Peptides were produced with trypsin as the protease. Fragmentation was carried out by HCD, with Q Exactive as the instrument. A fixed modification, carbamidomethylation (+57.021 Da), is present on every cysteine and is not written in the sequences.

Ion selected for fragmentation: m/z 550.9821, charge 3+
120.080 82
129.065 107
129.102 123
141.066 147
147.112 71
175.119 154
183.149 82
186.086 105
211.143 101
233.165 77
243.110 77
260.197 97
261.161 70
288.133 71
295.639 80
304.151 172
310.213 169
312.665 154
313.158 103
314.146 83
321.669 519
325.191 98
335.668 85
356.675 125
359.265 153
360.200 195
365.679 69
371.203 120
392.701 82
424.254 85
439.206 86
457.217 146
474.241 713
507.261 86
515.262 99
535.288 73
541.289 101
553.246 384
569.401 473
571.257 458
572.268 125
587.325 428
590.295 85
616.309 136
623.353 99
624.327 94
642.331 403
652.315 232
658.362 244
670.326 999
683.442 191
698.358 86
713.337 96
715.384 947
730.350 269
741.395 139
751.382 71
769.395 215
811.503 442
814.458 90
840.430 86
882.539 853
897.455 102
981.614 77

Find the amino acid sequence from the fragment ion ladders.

The uncharged mass of the precursor at m/z 550.9821 (3+) is 1649.924 Da.

y series, C-terminal residue first, counted from water plus a proton (19.018):
y1 147.112: +128.094 = K
y2 260.197: +113.085 = L/I
y3 359.265: +99.068 = V
y5 569.401: +210.136 = a mass that would fit L/I + P
y6 683.442: +114.041 = N
y ion 811.503: +128.061 = a mass that would fit Q, or A + G
y ion 882.539: +71.036 = A
y ion 981.614: +99.075 = V
Remainder from the last y ion to MH+: 669.32 = residues not identified by this step

b ladder from the N-terminus, baseline proton = 1.007:
b ion 457.217: +456.210 = residues not identified by this step
b ion 571.257: +114.040 = N
b ion 670.326: +99.069 = V
b ion 769.395: +99.069 = V
b ion 840.430: +71.035 = A
b ion 897.455: +57.025 = G

b 897.455 plus y 683.442 differs from the neutral mass plus two protons by 71.04 = A

What the steps support is <gap 456.210>NVVAGAN<gap 210.136>VLK; they leave the rest open. L is written for L/I.

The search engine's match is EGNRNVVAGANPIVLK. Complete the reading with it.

456.210 Da is EGNR, whose residues add up to 456.208.
210.136 Da is PI, whose residues add up to 210.137.
Total: 1649.921 Da calculated, 1649.924 Da from the precursor.

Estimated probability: 99%
Ions assigned: 670.326: b6; 882.539: y9; 569.401: y5; 571.257: b5; 811.503: y8; 642.331: a6; 553.246: b5-H2O; 652.315: b6-H2O; 769.395: b7; 683.442: y6; 310.213: internal-PIV; 359.265: y3; 457.217: b4; 741.395: a7; 129.102: y1-H2O; 129.065: internal-AG; 186.086: internal-AN; 897.455: b9; 211.143: internal-PI; 260.197: y2; 439.206: b4-H2O; 840.430: b8; 590.295: b12++; 335.668: b6++; 424.254: internal-NPIV; 314.146: internal-AGAN; 183.149: internal-PI-CO; 981.614: y10; 243.110: internal-GAN; 751.382: b7-H2O; 147.112: y1